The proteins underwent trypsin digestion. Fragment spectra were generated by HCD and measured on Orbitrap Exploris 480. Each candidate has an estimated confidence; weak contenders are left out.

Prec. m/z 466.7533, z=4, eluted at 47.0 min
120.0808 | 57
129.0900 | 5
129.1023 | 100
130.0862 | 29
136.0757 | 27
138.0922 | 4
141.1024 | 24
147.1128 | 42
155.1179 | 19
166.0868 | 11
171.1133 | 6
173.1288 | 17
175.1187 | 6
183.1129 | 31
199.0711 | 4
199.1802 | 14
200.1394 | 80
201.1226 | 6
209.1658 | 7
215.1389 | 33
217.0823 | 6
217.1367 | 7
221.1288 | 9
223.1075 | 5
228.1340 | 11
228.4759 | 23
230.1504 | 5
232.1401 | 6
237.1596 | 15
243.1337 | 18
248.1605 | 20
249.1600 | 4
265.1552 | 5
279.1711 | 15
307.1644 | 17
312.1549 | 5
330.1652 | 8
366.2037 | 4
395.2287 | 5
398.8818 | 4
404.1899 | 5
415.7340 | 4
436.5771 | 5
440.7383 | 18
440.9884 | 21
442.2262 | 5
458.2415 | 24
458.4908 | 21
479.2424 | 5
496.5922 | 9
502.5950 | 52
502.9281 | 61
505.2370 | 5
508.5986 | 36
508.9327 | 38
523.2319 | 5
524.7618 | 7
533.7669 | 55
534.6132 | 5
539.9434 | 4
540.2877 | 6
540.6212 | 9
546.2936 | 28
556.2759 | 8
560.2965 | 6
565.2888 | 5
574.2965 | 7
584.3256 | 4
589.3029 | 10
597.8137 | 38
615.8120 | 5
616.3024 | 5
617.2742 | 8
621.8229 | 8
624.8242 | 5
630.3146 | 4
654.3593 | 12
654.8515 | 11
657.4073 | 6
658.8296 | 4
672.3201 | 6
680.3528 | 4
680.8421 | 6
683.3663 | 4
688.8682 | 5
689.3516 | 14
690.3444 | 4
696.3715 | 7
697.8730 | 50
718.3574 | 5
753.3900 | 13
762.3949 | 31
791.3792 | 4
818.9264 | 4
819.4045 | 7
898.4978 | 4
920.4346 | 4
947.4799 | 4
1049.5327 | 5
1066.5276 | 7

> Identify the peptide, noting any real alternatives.
NLLESLKGNRTENFTK (confidence 0.99)

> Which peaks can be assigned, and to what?
y1: 147.1128
y2: 248.1605
y3: 395.2287
y9: 1066.5276
y9 2+: 533.7669
y10 2+: 597.8137
y10 3+: 398.8818
y11 2+: 654.3593
y11 3+: 436.5771
y12 2+: 697.8730
y13 2+: 762.3949
y13 3+: 508.5986
y14 3+: 546.2936
b2: 228.1340
y1-H2O: 129.1023
y1-NH3: 130.0862
y2-H2O: 230.1504
y9-H2O 2+: 524.7618
y10-NH3 2+: 589.3029
y12-H2O 2+: 688.8682
y13-H2O 2+: 753.3900
a2: 200.1394
internal-LES-H2O: 312.1549
internal-LES: 330.1652
immonium F: 120.0808
y13 3+ isotope: 508.9327